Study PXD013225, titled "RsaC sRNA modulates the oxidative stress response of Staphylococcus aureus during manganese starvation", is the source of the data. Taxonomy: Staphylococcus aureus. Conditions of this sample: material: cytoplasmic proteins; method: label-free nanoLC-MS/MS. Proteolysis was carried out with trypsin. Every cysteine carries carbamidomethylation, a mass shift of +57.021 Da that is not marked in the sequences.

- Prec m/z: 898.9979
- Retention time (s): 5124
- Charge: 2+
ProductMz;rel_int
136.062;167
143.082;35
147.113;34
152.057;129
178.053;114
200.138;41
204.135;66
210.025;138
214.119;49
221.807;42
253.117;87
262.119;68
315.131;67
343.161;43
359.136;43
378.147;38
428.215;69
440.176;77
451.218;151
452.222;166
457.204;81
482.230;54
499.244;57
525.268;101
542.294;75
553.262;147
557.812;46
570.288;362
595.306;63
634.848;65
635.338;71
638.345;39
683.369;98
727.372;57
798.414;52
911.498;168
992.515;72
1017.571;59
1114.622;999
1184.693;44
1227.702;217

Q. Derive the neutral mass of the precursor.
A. That works out to 1795.981 Da: (m/z − 1.00728) × 2.

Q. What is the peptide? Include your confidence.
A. AAAENIIPNSTGAAKAIGK
Assignment confidence: 99%
Not ruled out: none

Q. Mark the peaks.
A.
143.082 → b2
147.113 → y1
200.138 → int AK
204.135 → y2
214.119 → b3
315.131 → int AEN
343.161 → b4
428.215 → int AENI
440.176 → b5-NH3
457.204 → b5
542.294 → a6
553.262 → b6-NH3
557.812 → y12(2+)
570.288 → b6
683.369 → b7
1017.571 → y11
1114.622 → y12
1227.702 → y13

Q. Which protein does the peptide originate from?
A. Glyceraldehyde-3-phosphate dehydrogenase (gapA, P0A038), residues 201 to 219; number of other genes with the same peptide: 10.

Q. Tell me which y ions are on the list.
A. y1, y2, y11, y12 and y13.